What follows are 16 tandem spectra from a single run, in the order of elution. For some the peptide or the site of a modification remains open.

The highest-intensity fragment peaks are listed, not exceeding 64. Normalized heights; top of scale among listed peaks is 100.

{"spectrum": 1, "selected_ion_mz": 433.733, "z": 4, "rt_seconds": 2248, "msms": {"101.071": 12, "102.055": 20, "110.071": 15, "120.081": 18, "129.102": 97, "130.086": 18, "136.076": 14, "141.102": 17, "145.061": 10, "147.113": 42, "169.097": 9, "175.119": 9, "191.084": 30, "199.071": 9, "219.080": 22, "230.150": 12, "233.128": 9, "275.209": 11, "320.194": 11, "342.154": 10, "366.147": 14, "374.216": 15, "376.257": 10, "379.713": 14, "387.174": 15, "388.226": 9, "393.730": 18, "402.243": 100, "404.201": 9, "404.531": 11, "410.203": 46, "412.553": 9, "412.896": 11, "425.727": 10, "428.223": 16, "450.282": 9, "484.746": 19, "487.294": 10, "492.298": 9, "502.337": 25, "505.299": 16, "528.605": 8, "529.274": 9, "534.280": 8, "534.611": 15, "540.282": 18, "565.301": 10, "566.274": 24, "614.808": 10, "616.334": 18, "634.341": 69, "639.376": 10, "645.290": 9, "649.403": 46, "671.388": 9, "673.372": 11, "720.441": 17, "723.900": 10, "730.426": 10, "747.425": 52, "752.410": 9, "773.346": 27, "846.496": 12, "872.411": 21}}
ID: LN(+0.98)GTNKEQVIEETKK
Posterior probability: 98%
Matched intensity: 38% | Protein: Chaperone protein ClpB (clpB, A0A139KML2) | Location: 730-744
Fragment matches:
ion	m/z
imm(Q)	101.071
imm(E)	102.055
y1-H2O	129.102
y1-NH3	130.086
y1	147.113
y2	275.209
y6^2	374.216
y3	376.257
y4-H2O	487.294
y4	505.299
b14^3	529.274
y14^3	540.282
y5-H2O	616.334
y5	634.341
y11^2	673.372
y12^2	723.900
y6	747.425
y13^2	752.410
y7	846.496

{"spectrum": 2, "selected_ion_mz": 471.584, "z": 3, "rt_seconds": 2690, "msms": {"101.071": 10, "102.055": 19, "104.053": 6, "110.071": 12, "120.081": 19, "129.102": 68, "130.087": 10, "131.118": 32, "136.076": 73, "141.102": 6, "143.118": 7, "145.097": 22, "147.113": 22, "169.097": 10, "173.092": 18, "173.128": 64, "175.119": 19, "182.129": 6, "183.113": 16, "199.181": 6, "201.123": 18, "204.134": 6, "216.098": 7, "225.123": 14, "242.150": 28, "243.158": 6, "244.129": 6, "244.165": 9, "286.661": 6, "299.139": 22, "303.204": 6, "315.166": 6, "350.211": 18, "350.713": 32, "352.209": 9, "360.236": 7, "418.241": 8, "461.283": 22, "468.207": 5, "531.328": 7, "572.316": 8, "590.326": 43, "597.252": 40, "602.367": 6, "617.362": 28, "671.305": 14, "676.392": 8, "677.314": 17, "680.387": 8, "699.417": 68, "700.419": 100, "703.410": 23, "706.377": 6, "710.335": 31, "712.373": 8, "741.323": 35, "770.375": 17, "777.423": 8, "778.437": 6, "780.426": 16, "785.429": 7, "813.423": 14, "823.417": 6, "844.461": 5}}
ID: QVEEE(-18.01)IIETGKR
Posterior probability: 35%
Next best: QVE(-18.01)EEIIETGKR [25%]; QVEE(-18.01)EIIETGKR [25%]
Fragment matches, assuming the first:
ion	m/z
a1	101.071
imm(E)	102.055
y1	175.119
y5-H2O^2	286.661
y6^2	352.209
y3	360.236
y4	461.283
b4-H2O	468.207
y5-H2O	572.316
y5	590.326
b5	597.252
y6	703.410
b6	710.335
b7	823.417

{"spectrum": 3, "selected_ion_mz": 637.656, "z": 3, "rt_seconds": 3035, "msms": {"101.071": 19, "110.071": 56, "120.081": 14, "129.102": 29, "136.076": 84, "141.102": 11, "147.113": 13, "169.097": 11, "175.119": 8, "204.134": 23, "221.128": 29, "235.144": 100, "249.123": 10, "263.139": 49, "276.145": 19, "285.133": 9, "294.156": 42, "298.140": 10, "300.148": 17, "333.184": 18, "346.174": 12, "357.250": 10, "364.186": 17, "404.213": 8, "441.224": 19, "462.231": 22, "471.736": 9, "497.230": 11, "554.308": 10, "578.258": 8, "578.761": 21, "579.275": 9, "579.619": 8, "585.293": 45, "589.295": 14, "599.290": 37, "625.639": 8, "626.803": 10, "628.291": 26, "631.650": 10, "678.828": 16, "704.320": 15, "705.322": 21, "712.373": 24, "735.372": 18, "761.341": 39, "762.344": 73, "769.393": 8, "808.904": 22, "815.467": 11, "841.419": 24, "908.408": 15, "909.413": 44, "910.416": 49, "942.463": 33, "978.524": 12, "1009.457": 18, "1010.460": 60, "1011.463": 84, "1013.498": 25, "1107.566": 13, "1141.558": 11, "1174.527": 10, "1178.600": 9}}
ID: GVHFLSQQATELHEASR as its M+1 isotope
Posterior probability: 99%
Matched intensity: 37%
Fragment matches:
ion	m/z
imm(Q)	101.071
imm(H)	110.071
imm(F)	120.081
a2	129.102
y1	175.119
b3-H2O	276.145
b3	294.156
y5^2	300.148
y3	333.184
b4	441.224
y4	462.231
y8^2	471.736
b5	554.308
y15^3	585.293
y5	599.290
y11-NH3^2	626.803
precursor-NH3^3	631.650
y12^2	678.828
y6	712.373
y13^2	735.372
b7	769.393
y14^2	808.904
y7	841.419
y8	942.463
y9	1013.498
y10	1141.558

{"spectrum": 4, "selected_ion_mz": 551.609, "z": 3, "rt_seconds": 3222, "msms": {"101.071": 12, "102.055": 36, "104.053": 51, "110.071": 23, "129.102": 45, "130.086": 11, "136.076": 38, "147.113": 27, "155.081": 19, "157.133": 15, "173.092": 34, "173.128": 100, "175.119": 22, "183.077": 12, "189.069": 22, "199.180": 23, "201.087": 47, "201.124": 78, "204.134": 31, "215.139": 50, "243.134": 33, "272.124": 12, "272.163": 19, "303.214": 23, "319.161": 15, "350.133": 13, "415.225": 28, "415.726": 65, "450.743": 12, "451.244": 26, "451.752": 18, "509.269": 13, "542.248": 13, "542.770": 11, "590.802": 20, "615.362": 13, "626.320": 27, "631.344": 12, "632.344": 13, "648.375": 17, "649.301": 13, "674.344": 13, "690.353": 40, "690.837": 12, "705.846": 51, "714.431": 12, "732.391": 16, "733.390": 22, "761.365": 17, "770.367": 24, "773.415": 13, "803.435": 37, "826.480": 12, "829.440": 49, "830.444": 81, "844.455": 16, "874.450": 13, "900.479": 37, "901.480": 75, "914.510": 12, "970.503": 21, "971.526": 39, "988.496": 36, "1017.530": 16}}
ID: IEIGDHPEALTSAN(+0.98)GK
Posterior probability: 90%
Matched intensity: 23%
Fragment matches:
ion	m/z
imm(E)	102.055
imm(H)	110.071
y1-H2O	129.102
y1-NH3	130.086
y1	147.113
y2	204.134
a2	215.139
b2	243.134
y3	319.161
y13^2	649.301
y14^2	705.846
y15-H2O^2	761.365
y15^2	770.367
y10	988.496
Probably mixed in: EAAEAYDVLSNADKR (3+), giving y1 175.119, b2 201.087, b3 272.124, y2 303.214, y6 690.353, y7 803.435, y9 1017.530

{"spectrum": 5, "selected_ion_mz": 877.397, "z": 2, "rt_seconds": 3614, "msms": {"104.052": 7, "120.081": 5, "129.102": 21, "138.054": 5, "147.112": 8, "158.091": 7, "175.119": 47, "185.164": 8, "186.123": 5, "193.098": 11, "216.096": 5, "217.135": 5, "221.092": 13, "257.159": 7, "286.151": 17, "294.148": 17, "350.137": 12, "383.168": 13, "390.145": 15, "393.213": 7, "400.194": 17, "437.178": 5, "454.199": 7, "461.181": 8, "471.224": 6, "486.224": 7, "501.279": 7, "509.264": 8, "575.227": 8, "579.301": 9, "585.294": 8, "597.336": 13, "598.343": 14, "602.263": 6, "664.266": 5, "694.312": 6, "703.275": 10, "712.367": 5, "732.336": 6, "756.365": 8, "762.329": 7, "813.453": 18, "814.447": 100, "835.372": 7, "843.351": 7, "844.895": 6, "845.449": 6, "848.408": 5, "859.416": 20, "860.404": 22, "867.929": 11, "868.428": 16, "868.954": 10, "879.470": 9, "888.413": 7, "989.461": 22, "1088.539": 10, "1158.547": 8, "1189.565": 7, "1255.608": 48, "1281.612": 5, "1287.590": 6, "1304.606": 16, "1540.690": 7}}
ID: GYEVDTVTNGQDALDR as its M+1 isotope
Posterior probability: 90%
Matched intensity: 23%
Fragment matches:
ion	m/z
y1-NH3	158.091
y1	175.119
a2	193.098
b2	221.092
b3	350.137
y9-H2O^2	486.224
y7-H2O	756.365
y15^2	848.408
y8	888.413
y9	989.461
y10	1088.539
y11	1189.565
y12-NH3	1287.590
y12	1304.606

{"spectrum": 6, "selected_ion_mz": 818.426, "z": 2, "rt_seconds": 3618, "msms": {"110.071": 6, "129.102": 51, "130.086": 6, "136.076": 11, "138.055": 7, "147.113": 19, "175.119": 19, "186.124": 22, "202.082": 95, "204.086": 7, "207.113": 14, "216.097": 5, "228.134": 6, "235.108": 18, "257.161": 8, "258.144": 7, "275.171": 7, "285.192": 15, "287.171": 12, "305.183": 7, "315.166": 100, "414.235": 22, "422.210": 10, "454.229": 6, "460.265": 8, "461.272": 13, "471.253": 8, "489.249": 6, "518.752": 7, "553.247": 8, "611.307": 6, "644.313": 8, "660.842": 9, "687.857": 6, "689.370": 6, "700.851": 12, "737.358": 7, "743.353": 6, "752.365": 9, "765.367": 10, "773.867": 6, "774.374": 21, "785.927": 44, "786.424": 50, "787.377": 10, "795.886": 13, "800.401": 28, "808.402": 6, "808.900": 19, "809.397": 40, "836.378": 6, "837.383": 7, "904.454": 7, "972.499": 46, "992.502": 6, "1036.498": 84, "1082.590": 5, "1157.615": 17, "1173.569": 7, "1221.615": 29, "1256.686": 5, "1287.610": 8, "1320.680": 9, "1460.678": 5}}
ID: SNIVGKPMAALMM(+15.99)QK as its M+1 isotope
Posterior probability: 85%
Next best: SNIVGKPMAALM(+15.99)MQK as its M+1 isotope [10%]
Matched intensity: 66%
Fragment matches, assuming the first:
ion	m/z
y1-H2O	129.102
y1-NH3	130.086
y1	147.113
int GK	186.124
b2	202.082
int NI	228.134
y2-H2O	257.161
y2-NH3	258.144
y2	275.171
int VGK	285.192
a3	287.171
b3	315.166
b4	414.235
y3	422.210
b5-NH3	454.229
b5	471.253
y4-CH4SO	489.249
y9^2	518.752
y4	553.247
y11^2	611.307
y12^2	660.842
precursor-CH4SO^2	785.927
precursor-CH4SO^2 13C	786.424
y7	808.402
y9-CH4SO	972.499
y9	1036.498
y11-CH4SO	1157.615
y11	1221.615
y12-CH4SO	1256.686
y12	1320.680

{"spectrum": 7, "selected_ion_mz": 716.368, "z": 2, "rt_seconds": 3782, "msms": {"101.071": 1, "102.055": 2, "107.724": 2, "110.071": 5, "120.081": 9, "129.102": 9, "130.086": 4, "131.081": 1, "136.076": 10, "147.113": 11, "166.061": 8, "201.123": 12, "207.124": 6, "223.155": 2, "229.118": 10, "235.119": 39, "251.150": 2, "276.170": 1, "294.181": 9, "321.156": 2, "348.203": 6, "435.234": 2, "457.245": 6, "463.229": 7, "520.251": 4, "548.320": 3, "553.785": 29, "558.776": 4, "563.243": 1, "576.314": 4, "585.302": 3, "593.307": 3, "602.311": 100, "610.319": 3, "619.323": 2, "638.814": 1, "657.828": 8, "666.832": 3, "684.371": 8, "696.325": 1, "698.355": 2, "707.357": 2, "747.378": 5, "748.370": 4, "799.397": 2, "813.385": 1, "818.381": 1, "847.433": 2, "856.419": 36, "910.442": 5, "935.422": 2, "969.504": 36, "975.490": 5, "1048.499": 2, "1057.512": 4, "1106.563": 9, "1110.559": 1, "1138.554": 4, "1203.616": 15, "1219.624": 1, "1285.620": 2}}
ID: VEPHIGDVQYFK
Posterior probability: 99%
Matched intensity: 90%
Fragment matches:
ion	m/z
imm(Q)	101.071
imm(E)	102.055
imm(H)	110.071
imm(F)	120.081
y1-H2O	129.102
y1-NH3	130.086
imm(Y)	136.076
y1	147.113
a2	201.123
int PH-CO	207.124
int HI-CO	223.155
b2	229.118
int PH	235.119
int HI	251.150
y2-H2O	276.170
y2	294.181
int PHI	348.203
a4	435.234
y3	457.245
b4	463.229
int PHIGD	520.251
a5	548.320
y9^2	553.785
b5	576.314
y4	585.302
y10-H2O^2	593.307
y10^2	602.311
int PHIGDV	619.323
y11-H2O^2	657.828
y11^2	666.832
y5	684.371
precursor-H2O^2	707.357
y6	799.397
b8	847.433
y7	856.419
y8	969.504
b9	975.490
y9	1106.563
a10	1110.559
b10	1138.554
y10	1203.616
b11	1285.620

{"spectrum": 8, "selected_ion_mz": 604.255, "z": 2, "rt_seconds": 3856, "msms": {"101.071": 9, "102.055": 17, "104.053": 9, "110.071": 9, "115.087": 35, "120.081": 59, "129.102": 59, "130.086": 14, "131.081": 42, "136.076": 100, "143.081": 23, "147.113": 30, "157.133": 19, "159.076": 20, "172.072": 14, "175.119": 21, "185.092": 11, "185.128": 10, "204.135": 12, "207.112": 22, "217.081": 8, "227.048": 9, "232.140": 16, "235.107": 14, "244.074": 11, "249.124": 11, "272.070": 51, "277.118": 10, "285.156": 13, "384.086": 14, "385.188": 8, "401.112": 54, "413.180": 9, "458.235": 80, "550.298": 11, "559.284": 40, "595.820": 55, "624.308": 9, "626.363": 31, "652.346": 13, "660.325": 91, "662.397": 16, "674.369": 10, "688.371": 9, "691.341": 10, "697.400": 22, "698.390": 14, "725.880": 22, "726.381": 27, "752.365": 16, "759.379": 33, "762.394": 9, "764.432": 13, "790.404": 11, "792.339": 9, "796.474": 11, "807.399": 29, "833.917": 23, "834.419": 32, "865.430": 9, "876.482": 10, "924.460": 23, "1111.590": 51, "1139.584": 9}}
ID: C(+57.02)Q(-17.03)EFTTPEGR
Posterior probability: 75%
Fragment matches:
ion	m/z
imm(E)	102.055
imm(F)	120.081
y1	175.119
y2	232.140
a2	244.074
b2	272.070
b3-NH3	384.086
b3	401.112
y4	458.235
y5	559.284
y6	660.325
y7	807.399

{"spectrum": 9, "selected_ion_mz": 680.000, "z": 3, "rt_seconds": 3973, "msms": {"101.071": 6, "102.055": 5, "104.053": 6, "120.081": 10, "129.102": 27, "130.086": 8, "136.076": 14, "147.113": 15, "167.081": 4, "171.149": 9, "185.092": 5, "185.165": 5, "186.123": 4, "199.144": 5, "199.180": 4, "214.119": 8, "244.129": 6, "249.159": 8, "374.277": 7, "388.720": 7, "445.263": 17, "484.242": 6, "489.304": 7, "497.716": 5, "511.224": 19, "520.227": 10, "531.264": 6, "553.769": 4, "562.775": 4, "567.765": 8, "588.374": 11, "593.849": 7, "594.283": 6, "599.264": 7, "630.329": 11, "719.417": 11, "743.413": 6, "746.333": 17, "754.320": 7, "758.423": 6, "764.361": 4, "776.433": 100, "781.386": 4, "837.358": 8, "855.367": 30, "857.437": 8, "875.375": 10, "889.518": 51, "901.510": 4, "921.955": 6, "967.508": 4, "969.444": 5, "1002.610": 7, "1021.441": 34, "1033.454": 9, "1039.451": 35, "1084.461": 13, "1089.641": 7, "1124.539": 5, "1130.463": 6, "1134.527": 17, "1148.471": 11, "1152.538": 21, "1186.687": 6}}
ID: VNYKGTLIDGTEFDSSYK as its M+1 isotope
Posterior probability: 99%
Matched intensity: 46%
Fragment matches:
ion	m/z
imm(E)	102.055
imm(F)	120.081
y1-H2O	129.102
y1-NH3	130.086
imm(Y)	136.076
y1	147.113
a2	186.123
b2	214.119
b7^2	388.720
b8^2	445.263
y4	484.242
y5	599.264
y6	746.333
b7-H2O	758.423
b7	776.433
y7	875.375
b8	889.518
y17^2	969.444
y9	1033.454
y10-H2O	1130.463
y10	1148.471

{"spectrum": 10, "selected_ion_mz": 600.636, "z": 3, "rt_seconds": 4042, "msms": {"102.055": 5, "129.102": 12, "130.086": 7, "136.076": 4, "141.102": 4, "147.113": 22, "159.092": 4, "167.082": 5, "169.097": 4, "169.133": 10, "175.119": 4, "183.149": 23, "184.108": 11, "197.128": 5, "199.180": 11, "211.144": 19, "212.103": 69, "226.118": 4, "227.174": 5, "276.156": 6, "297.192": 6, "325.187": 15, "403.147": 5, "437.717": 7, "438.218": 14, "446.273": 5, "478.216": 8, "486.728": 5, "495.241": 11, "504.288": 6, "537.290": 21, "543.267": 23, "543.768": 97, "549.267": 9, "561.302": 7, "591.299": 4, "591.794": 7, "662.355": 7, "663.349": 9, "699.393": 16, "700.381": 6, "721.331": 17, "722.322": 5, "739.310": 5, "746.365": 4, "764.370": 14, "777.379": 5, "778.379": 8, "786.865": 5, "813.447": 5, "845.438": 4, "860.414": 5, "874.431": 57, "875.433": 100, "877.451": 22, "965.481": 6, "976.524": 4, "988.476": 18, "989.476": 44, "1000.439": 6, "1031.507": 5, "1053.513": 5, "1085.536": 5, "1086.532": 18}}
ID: ILPHNFNELC(+57.02)DASIR as its M+1 isotope
Posterior probability: 90%
Matched intensity: 7%
Fragment matches:
ion	m/z
imm(E)	102.055
y1	175.119
a2	199.180
b2	227.174
y4	446.273
y5	561.302
y6	721.331
y13^2	786.865
b8	965.481

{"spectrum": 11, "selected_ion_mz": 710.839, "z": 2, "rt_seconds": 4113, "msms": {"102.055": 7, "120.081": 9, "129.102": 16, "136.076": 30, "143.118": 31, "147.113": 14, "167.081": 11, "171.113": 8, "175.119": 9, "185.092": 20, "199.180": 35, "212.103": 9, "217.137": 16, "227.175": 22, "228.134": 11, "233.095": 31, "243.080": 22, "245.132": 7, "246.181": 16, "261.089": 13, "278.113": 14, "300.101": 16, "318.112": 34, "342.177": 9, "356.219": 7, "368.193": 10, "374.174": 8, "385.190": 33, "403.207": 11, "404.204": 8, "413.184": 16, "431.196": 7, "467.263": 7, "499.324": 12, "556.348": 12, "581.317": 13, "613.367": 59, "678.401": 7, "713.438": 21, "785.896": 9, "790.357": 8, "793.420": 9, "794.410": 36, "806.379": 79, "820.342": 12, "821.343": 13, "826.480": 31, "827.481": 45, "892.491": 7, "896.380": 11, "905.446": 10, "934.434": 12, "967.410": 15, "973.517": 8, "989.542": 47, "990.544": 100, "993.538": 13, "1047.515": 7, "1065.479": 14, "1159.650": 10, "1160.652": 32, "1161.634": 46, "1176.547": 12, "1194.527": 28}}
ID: unknown

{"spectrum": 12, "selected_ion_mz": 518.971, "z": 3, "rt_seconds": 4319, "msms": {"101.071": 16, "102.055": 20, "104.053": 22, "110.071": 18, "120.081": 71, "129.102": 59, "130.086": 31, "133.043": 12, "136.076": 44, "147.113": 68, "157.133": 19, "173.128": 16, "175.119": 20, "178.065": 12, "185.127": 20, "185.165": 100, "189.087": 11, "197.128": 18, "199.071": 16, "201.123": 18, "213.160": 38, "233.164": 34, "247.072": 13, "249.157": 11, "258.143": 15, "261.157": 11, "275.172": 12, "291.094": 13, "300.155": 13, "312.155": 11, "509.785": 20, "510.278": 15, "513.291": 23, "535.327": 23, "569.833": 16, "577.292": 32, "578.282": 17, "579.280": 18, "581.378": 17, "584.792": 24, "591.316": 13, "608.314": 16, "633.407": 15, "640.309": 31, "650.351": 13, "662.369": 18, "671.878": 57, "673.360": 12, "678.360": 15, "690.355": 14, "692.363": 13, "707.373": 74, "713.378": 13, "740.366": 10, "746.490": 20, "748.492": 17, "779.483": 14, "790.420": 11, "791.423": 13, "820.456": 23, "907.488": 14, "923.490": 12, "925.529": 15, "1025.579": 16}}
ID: VIGFLGGSDKPVPLR
Posterior probability: 70%
Fragment matches:
ion	m/z
imm(F)	120.081
y1	175.119
a2	185.165
b2	213.160
y10^2	513.291
y11^2	569.833
y5	581.378
y13^2	671.878
y10	1025.579

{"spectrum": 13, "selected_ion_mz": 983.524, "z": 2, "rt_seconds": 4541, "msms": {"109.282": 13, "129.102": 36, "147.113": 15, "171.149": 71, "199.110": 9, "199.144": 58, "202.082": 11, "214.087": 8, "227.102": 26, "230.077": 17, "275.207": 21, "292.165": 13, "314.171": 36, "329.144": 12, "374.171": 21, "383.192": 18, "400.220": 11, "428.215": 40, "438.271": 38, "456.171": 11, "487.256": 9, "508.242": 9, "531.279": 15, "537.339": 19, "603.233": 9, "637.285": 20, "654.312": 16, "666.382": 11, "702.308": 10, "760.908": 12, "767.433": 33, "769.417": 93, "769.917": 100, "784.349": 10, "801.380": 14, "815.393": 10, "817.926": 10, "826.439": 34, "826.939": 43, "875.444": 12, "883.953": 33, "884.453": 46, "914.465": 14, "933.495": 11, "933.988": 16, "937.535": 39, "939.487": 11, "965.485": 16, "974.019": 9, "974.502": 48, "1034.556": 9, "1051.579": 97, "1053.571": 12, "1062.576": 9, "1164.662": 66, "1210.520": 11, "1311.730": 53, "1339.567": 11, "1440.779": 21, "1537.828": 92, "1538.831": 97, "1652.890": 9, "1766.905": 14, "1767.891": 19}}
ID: VVDNPEFINGITEVYKK as its M+1 isotope
Posterior probability: 99%
Matched intensity: 89%
Fragment matches:
ion	m/z
y1-H2O	129.102
y1	147.113
a2	171.149
int PE-CO	199.110
b2	199.144
int DN-CO	202.082
int PE	227.102
int DN	230.077
y2	275.207
int YK	292.165
b3	314.171
int VDN	329.144
int PEF	374.171
a4	400.220
b4	428.215
y3	438.271
int DNPE	456.171
int PEFI	487.256
b5-NH3	508.242
y4	537.339
b6-NH3	637.285
b6	654.312
y5	666.382
y13-NH3^2	760.908
y6	767.433
y13^2	769.417
y13^2 13C	769.917
b7-NH3	784.349
b7	801.380
y14-NH3^2	817.926
y14^2	826.439
y14^2 13C	826.939
y15-NH3^2	875.444
y15^2	883.953
y15^2 13C	884.453
b8	914.465
y16^2	933.495
y8	937.535
precursor-H2O^2	974.019
precursor-NH3^2	974.502
y9-NH3	1034.556
y9	1051.579
y10	1164.662
y11	1311.730
y12	1440.779
y13	1537.828
y13 13C	1538.831
y15	1766.905

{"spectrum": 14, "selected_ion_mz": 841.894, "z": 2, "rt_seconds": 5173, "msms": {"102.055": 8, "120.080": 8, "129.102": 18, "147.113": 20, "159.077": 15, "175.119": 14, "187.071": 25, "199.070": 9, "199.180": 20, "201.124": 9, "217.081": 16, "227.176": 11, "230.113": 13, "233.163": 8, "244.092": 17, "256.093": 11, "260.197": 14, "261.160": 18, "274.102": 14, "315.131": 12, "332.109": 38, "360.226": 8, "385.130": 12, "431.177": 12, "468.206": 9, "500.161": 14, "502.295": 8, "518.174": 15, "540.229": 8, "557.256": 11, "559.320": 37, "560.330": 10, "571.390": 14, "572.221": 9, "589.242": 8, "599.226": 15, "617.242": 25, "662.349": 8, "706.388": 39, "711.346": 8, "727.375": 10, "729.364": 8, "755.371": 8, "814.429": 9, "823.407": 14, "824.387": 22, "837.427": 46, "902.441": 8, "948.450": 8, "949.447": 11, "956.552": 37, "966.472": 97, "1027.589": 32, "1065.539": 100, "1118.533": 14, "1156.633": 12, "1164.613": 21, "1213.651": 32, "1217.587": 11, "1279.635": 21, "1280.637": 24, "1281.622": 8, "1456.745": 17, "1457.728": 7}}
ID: GESEDVVEMFGNQLK as its M+1 isotope
Posterior probability: 99%
Matched intensity: 59%
Fragment matches:
ion	m/z
imm(E)	102.055
imm(F)	120.080
y1-H2O	129.102
y1	147.113
a2	159.077
b2	187.071
int ES-H2O	199.070
int ES	217.081
b3-H2O	256.093
y2	260.197
b3	274.102
int SED	332.109
int SEDV	431.177
b5-H2O	500.161
y4	502.295
b5	518.174
y5	559.320
a6	589.242
b6-H2O	599.226
b6	617.242
y6	706.388
y7	837.427
y8-NH3	949.447
y8	966.472
y9	1065.539
y10	1164.613
y11	1279.635
y11 13C	1280.637

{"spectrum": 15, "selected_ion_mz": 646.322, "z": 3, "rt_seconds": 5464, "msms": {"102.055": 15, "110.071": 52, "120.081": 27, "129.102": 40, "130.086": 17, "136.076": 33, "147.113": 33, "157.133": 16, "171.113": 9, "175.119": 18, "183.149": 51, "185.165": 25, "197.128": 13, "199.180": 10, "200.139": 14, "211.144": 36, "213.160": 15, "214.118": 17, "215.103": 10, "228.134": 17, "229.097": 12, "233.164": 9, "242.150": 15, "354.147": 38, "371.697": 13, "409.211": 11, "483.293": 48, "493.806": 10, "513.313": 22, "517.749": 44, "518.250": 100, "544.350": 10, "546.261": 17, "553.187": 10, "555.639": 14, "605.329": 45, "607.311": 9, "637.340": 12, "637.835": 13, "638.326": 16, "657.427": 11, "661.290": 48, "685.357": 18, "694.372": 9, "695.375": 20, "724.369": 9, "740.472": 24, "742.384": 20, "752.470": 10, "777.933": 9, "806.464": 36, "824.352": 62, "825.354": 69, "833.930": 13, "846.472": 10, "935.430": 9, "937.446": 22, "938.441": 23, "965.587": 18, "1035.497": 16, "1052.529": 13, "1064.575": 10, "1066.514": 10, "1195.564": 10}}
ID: C(+57.02)EPN(-17.03)KLDELLHPVFDK
Posterior probability: 35%
Fragment matches:
ion	m/z
imm(E)	102.055
imm(H)	110.071
imm(F)	120.081
y1-H2O	129.102
y1-NH3	130.086
y1	147.113
y6^2	371.697
y3	409.211
y5	605.329
y6	742.384
b10	1195.564

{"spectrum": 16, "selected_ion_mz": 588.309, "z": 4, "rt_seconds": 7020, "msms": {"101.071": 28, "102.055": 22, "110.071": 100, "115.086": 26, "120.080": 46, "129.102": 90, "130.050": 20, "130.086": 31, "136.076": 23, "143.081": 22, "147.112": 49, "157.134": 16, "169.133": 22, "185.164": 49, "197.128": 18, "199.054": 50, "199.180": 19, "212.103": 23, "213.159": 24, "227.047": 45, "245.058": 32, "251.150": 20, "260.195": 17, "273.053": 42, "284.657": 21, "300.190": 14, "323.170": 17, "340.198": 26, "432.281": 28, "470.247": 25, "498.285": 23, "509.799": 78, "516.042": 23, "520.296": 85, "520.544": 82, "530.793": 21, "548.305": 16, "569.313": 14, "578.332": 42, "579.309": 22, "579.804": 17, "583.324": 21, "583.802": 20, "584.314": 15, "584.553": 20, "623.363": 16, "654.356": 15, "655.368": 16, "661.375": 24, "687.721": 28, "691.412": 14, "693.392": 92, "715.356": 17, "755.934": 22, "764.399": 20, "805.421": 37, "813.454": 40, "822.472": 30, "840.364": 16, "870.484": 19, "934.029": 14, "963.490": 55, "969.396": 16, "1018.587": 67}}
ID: C(+39.99)EPNKLDELLHPVFDKTALK
Posterior probability: 75%
Fragment matches:
ion	m/z
imm(E)	102.055
imm(H)	110.071
imm(F)	120.080
y1-H2O	129.102
y1-NH3	130.086
y1	147.112
int PV-CO	169.133
int PV	197.128
int PN	212.103
a2	245.058
int LH	251.150
y2	260.195
b2	273.053
y9^3	340.198
y4	432.281
y9^2	509.799
y18^4	520.296
y18^4 13C	520.544
y10^2	578.332
precursor-H2O^4	583.802
y12^2	691.412
y18^3	693.392
y13^2	755.934
y14^2	813.454
y7	822.472
b7	840.364
y16^2	934.029
b8	969.396
y9	1018.587

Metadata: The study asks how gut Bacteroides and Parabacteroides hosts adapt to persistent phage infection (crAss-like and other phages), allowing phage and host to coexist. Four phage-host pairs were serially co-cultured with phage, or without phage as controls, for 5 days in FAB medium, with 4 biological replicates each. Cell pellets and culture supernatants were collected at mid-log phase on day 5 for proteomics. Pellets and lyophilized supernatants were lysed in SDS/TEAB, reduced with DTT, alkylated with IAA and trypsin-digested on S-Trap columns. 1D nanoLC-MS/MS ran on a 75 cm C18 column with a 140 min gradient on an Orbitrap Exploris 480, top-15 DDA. The digestion used trypsin. Mass spectrometer: Orbitrap Exploris 480. Fragmentation method: HCD.